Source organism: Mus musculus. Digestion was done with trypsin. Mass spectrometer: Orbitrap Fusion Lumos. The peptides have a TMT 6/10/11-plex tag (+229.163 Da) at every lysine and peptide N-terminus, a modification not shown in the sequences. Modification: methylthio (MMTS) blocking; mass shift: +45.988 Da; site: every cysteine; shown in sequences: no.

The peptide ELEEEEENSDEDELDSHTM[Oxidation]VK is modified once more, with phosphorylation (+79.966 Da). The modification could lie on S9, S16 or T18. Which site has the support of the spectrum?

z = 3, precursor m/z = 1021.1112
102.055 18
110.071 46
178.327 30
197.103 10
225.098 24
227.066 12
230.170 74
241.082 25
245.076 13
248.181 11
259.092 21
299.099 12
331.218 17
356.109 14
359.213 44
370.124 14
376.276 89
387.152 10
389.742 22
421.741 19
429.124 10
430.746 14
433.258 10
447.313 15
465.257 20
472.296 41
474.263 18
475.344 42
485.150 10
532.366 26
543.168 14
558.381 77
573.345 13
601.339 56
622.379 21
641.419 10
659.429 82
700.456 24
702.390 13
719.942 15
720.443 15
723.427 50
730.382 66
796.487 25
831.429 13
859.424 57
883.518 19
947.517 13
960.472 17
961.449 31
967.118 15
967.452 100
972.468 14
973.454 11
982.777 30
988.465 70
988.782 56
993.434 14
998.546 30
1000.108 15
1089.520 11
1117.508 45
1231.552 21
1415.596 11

Position of the modification: S9. Written out: ELEEEEENS[Phospho]DEDELDSHTM[Oxidation]VK. Ion(s) y6++ at 474.263 and y6 at 947.517: match for S9, no match for S16. Checked against y5++ at 430.746, y6++ at 474.263 and y4 at 723.427: S9 fits, no fit for T18.

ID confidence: probable, 90%
Other possibilities: ELEEEEENSDEDELDS[Phospho]HTM[Oxidation]VK [unlikely, 10%]
Explained peaks under the best match: 102.055 imm. E; 110.071 imm. H; 197.103 int. SH-CO; 225.098 int. SH; 227.066 int. DE-H2O; 230.170 cleaved tag; 241.082 int. EE-H2O; 245.076 int. DE; 259.092 int. EE; 331.218 a1; 359.213 b1; 376.276 y1; 421.741 y5-H2O++; 430.746 y5++; 465.257 y6-H2O++; 472.296 b2; 474.263 y6++; 475.344 y2; 558.381 y3-CH4SO; 573.345 a3; 601.339 b3; 622.379 y3; 659.429 y4-CH4SO; 702.390 a4; 723.427 y4; 730.382 b4; 796.487 y5-CH4SO; 831.429 a5; 859.424 b5; 883.518 y6-CH4SO; 947.517 y6; 960.472 a6; 988.465 b6; 998.546 y7-CH4SO; 1089.520 a7; 1117.508 b7; 1231.552 b8; 1415.596 b10-H3PO4